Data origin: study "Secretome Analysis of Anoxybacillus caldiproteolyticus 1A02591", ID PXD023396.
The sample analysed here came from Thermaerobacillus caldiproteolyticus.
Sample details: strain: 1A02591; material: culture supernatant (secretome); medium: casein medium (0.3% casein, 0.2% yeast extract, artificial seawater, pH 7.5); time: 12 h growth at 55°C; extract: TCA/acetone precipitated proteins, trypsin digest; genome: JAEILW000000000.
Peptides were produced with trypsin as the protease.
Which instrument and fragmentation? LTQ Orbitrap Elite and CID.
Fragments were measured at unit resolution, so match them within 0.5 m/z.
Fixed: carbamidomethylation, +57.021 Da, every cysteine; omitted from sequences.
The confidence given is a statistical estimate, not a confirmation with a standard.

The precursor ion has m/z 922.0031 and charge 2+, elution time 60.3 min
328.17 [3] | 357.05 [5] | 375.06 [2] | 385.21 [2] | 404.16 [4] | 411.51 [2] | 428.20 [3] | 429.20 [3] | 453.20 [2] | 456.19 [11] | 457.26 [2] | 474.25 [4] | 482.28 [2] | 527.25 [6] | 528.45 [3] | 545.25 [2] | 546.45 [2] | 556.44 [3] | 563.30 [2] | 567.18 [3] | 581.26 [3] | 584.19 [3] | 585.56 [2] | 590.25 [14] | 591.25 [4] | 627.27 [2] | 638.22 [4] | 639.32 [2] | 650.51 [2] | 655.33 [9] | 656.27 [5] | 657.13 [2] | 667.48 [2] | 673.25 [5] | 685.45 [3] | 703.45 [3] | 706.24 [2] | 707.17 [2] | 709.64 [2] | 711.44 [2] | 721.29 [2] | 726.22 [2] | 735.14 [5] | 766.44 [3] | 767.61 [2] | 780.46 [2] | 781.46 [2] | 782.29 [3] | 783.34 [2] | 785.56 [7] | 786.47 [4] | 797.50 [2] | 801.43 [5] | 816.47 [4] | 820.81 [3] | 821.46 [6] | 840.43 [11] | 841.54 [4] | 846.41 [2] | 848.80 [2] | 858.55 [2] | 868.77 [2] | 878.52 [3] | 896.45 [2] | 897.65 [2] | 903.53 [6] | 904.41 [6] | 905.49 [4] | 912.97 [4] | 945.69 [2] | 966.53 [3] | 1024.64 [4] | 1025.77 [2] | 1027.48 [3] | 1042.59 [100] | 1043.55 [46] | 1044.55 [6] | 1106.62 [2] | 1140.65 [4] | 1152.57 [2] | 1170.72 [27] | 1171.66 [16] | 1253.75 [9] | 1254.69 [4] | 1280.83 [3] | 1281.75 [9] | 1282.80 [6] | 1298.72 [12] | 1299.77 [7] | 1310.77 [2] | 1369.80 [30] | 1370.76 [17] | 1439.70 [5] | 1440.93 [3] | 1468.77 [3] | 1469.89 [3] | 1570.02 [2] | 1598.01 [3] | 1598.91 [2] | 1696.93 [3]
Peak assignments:
  404.16 y4
  590.25 y6
  703.45 y7
  816.47 y8
  1042.59 y10
  1170.72 y11
  1298.72 y12
  1369.80 y13
  1468.77 y14
  785.56 y15 2+
  375.06 b4
  474.25 b5
  673.25 b7
  801.43 b8
  1027.48 b10
  1140.65 b11
  1253.75 b12
  1310.77 b13
  1439.70 b14
  1598.01 b16
  1696.93 b17
  1024.64 y10-H2O
  1280.83 y12-H2O
  1281.75 y12-NH3
  357.05 b4-H2O
  456.19 b5-H2O
  527.25 b6-H2O
  655.33 b7-H2O
  840.43 b17-NH3 2+ or b17-H2O 2+
  457.26 b5-H2O isotope
  591.25 y6 isotope
  1025.77 y10-H2O isotope
  1043.55 y10 isotope
  1171.66 y11 isotope
  1254.69 b12 isotope
  1299.77 y12 isotope
  1370.76 y13 isotope
  1469.89 y14 isotope
  1598.91 b16 isotope
Peptide: MAATVAQKPELIGESAVK
Conf.: 0.99
Modified residues: none
Elemental formula: C80H139N21O26S
Calculated mass: 1841.9921 Da
Bond coverage: 13 of 17
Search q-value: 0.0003
From protein: Ribose import binding protein RbsB (HNR31_001291, A0A7W0BXG0)
Residues: 271-288
Organism: Thermaerobacillus caldiproteolyticus
Neutral mass: 1841.992 Da